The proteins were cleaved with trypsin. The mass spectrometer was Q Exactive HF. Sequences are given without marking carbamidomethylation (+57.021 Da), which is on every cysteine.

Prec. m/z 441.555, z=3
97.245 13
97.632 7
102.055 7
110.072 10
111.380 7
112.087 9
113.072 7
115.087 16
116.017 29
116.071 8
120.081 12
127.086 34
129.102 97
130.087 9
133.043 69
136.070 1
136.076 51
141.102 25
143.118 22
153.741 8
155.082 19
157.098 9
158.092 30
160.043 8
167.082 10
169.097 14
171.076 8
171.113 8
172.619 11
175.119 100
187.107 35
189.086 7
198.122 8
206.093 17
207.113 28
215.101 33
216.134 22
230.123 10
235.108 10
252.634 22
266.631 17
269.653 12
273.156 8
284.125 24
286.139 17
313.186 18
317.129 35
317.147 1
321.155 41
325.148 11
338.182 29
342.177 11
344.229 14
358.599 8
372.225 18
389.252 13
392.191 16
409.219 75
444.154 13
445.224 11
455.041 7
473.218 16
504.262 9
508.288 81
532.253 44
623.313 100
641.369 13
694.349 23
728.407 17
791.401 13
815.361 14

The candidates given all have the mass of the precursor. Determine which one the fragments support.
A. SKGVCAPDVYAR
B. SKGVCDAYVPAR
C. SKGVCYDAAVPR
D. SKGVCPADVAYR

The answer is SKGVCPADVAYR, option D.

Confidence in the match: near certain, 99%
Peak labels: 175.119 is y(1); 623.313 is y(5); 129.102 is GV-CO internal; 508.288 is y(4); 409.219 is y(3); 133.043 is Imm-C(cam); 136.076 is Imm-Y; 532.253 is b(5); 321.155 is y(2)-NH3; 317.129 is GVC internal; 187.107 is DV-CO internal; 215.101 is DV internal; 158.092 is y(1)-NH3; 338.182 is y(2); 207.113 is AY-CO internal; 141.102 is PA-CO internal; 284.125 is PAD internal; 694.349 is y(6); 143.118 is VA-CO internal; 216.134 is b(2); 372.225 is b(4); 266.631 is b(5)(2+); 286.139 is ADV internal; 392.191 is y(3)-NH3; 344.229 is a(4); 169.097 is PA internal; 815.361 is b(8); 444.154 is CPAD internal; 791.401 is y(7); 445.224 is KGVC internal; 235.108 is AY internal; 112.087 is Imm-R-NH3; 504.262 is a(5); 157.098 is GV internal; 198.122 is b(2)-H2O; 273.156 is b(3); 171.113 is VA internal